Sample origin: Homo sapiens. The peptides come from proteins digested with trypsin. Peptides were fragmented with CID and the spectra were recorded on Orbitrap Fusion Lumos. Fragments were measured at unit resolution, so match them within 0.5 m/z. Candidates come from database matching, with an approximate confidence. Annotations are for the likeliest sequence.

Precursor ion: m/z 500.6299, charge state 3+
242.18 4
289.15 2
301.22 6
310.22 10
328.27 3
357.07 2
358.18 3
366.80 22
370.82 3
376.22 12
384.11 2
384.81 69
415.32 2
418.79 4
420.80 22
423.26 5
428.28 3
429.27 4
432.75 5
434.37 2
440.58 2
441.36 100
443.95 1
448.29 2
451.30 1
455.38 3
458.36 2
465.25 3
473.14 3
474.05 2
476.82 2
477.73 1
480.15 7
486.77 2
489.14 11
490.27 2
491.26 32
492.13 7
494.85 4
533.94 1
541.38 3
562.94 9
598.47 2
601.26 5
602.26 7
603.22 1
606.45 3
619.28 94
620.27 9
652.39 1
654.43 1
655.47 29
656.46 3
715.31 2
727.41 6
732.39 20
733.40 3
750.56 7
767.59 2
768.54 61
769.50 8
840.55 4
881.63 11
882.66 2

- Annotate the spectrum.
  y2 +NR = 289.15, y3 +S = 376.22, y4 +D = 491.26, y5 +Q = 619.28, y5++ = 310.22, y6 +L = 732.39, y6++ = 366.80, y7++ +I = 423.26, b2 +(+229.16)-VV = 428.28, b3 +L = 541.38, b4 +N = 655.47, b5 +I = 768.54, b5++ = 384.81, b6 +L = 881.63, b6++ = 441.36, b8++ +QD = 562.94, b9++ +S = 606.45, y5-H2O = 601.26, y5-NH3 = 602.26, b5-H2O = 750.56, y4 iso1 = 492.13, y5-NH3 iso1 = 603.22, y5 iso1 = 620.27, b4 iso1 = 656.46, y6 iso1 = 733.40, b5 iso1 = 769.50, b6 iso1 = 882.66

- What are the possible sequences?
    (+229.16)-VVLNILQDSNR, probability 99%

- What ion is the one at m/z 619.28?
  m/z 619.28 is due to y5, that is, the last 5 residues (QDSNR), charge 1+.